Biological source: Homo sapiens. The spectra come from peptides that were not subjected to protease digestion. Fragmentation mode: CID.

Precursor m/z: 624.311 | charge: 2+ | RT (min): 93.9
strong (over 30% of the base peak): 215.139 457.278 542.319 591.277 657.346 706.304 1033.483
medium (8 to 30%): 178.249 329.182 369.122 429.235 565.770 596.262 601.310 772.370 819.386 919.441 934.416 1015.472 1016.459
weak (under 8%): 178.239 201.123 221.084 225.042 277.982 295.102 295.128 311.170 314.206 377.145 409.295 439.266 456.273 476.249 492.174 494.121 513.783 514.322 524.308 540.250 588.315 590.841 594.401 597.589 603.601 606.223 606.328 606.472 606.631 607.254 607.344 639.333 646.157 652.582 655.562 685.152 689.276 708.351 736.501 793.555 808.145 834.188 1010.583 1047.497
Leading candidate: SLLDLDDFNPV
Certainty: confident, 99%
Modifications: none | Formula: C56H86N12O20 | Monoisotopic mass: 1246.6081 Da | Intensity explained: 72% | Protein's organism: Homo sapiens | Neutral mass: 1246.607 Da | Residues whose order the peaks leave open: S1-L2, P10-V11
Fragment assignments: y2 +PV (215.139), y3 +N (329.182), y4 +F (476.249), y5 +D (591.277), y6 +D (706.304), y7 +L (819.386), y8 +D (934.416), y9 +L (1047.497), b2 +SL (201.123), b3 +L (314.206), b4 +D (429.235), b5 +L (542.319), b6 +D (657.346), b7 +D (772.370), b8 +F (919.441), b9 +N (1033.483), y3-H2O (311.170), y6-NH3 (689.276), b5-H2O (524.308), b6-H2O (639.333), b9-H2O (1015.472), b9-NH3 (1016.459), a5 (514.322), internal-DFN (377.145), internal-DDFN (492.174)